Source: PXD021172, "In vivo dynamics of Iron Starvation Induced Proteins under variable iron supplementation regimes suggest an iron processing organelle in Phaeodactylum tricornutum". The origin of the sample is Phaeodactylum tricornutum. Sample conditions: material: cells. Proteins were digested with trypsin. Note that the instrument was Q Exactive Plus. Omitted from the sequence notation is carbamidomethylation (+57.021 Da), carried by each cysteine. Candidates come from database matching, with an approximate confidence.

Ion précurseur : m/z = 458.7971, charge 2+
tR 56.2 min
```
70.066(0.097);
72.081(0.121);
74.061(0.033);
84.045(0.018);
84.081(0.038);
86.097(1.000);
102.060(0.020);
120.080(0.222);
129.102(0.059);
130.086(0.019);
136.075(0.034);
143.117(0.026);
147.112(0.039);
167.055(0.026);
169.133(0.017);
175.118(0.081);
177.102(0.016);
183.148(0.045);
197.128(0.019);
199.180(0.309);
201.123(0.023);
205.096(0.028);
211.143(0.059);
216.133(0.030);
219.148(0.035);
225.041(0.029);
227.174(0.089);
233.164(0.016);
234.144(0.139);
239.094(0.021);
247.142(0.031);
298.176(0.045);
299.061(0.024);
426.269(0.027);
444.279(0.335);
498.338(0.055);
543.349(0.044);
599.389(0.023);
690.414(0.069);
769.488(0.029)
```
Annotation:
- immonium L/I, 86.097
- y4+, 444.279
- a2+, 199.180
- immonium F, 120.080
- y2+, 234.144
- immonium V, 72.081
- immonium P, 70.066
- b2+, 227.174
- y6+, 690.414
- internal PL, 211.143
- y1-H2O+, 129.102
- internal PL-CO, 183.148
- internal PLS, 298.176
- y5+, 543.349
- y1+, 147.112
- immonium K-NH3, 84.081
- internal FV-CO, 219.148
- internal FV, 247.142
- y2-H2O+, 216.133
- y4-H2O+, 426.269
- internal LS, 201.123
- y1-NH3+, 130.086
- internal VP, 197.128
- internal VP-CO, 169.133
Candidate: LLFVPLSK
Probability correct: 99%
Runners-up: nothing close
Modifications: none; Molecular formula: C46H77N9O10; Theoretical neutral mass: 915.5793 Da; Error: +0.3 ppm; Cleavages seen: 5 of 7; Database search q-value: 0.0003